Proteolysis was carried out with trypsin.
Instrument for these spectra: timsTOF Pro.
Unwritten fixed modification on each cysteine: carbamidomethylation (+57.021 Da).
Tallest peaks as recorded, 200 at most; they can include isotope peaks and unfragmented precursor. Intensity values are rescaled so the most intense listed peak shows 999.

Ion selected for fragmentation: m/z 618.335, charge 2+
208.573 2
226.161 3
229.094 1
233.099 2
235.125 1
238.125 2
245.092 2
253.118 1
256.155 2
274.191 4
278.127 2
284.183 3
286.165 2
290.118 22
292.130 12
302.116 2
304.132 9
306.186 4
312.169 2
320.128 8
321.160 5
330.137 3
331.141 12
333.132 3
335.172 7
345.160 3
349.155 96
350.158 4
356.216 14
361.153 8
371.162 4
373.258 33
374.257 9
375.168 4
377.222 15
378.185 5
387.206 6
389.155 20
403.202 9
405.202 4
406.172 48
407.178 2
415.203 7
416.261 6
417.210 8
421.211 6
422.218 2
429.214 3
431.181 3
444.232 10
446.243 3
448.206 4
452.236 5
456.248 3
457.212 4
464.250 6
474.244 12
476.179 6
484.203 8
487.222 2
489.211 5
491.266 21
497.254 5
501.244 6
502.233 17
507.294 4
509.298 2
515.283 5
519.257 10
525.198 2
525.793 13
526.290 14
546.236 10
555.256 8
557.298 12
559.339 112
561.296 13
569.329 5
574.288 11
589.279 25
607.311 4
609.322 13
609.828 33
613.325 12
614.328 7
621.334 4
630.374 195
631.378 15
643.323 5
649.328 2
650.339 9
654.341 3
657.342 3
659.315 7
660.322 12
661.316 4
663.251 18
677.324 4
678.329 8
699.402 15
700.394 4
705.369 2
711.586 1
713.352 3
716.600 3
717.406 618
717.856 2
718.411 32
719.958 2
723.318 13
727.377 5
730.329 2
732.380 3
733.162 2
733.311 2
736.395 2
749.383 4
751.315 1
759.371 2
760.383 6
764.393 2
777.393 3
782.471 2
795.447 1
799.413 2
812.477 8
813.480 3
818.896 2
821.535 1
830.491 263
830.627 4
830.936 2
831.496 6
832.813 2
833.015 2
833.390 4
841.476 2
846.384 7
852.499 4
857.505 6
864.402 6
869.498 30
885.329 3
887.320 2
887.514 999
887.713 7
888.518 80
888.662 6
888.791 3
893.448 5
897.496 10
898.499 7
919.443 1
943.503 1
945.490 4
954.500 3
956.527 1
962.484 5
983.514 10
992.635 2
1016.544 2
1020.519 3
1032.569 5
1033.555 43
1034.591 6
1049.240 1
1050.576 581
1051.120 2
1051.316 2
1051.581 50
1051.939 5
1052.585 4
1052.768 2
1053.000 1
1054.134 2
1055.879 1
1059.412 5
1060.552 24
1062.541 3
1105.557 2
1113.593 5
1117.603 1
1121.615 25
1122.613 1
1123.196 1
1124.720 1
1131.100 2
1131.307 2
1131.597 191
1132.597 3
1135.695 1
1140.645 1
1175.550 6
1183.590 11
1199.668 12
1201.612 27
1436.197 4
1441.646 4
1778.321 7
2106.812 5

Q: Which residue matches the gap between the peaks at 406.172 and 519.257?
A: The residue mass of leucine or isoleucine (L/I) is 113.084, which matches the gap of 113.085.

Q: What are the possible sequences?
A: NAYGLSAWVVR
Conf.: near certain, 99%

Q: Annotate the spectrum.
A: 887.514 y8 | 717.406 y6 | 1050.576 y9 | 830.491 y7 | 630.374 y5 | 559.339 y4 | 349.155 b3 | 888.518 y8 13C | 1051.581 y9 13C | 406.172 b4 | 1033.555 y9-NH3 | 373.258 y3 | 718.411 y6 13C | 869.498 y8-H2O | 1121.615 y10 | 491.266 a5 | 502.233 b5-NH3 | 699.402 y6-H2O | 631.378 y5 13C | 526.290 y9++ 13C | 525.793 y9++ | 609.322 parent-H2O++ | 292.130 int AYG | 331.141 b3-H2O | 519.257 b5 | 812.477 y7-H2O | 846.384 b8-NH3 | 659.315 b7-H2O | 831.496 y7 13C | 421.211 int YGLS | 501.244 b5-H2O | 962.484 b9 | 1032.569 y9-H2O | 321.160 a3 | 350.158 b3 13C | 677.324 b7 | 274.191 y2 | 1052.585 y9 13C2 | 345.160 int SAW | 813.480 y7-H2O 13C | 407.178 b4 13C | 422.218 int YGLS 13C | 1122.613 y10 13C

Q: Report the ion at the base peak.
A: The peak at m/z 887.514 is y8: the last 8 residues (GLSAWVVR), charge 1+.

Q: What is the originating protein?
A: Annexin (Annexin) Family (AM588_10000439, A0A0W8CFB9), residues 258 to 268 (not unique: other genes encoding it, 1).

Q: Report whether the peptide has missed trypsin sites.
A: None present.

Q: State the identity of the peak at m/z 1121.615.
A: mz=1121.615; ion=y10; description=the last 10 residues (AYGLSAWVVR), charge 1+